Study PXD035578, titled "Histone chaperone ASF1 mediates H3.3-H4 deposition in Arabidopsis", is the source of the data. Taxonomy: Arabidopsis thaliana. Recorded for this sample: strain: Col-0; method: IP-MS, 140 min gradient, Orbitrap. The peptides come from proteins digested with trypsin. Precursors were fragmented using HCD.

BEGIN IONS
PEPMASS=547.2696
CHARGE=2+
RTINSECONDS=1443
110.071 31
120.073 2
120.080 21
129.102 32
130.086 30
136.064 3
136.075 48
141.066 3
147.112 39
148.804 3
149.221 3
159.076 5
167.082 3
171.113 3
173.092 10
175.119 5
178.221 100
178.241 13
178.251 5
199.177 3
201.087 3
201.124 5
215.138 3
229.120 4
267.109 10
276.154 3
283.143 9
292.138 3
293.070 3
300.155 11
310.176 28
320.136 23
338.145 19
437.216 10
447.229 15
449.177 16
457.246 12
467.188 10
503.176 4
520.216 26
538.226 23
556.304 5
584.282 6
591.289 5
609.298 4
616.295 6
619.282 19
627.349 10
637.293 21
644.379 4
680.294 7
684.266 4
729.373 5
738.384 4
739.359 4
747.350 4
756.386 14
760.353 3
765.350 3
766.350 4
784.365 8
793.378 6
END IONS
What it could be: {"EAHEAVFYK": 0.99}
Elemental formula: C51H72N12O15
Error: +0.6 ppm
Intensity explained: 68%
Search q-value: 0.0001
Measured neutral mass: 1092.525 Da
Order not fixed by the main ion series: E1-A2
Assignments: 136.075 imm(Y), 147.112 y1, 129.102 y1-H2O, 110.071 imm(H), 130.086 y1-NH3, 310.176 y2, 520.216 b5-H2O, 320.136 b3-H2O, 538.226 b5, 120.080 imm(F), 637.293 b6, 338.145 b3, 619.282 b6-H2O, 449.177 b4-H2O, 447.229 y7²⁺, 756.386 y6, 457.246 y3, 300.155 internal-EAV, 173.092 a2, 627.349 y5, 267.109 internal-HE, 437.216 internal-HEAV, 467.188 b4, 784.365 b7, 609.298 a6, 738.384 y6-H2O, 739.359 y6-NH3, 766.350 b7-H2O, 201.087 b2, 171.113 internal-AV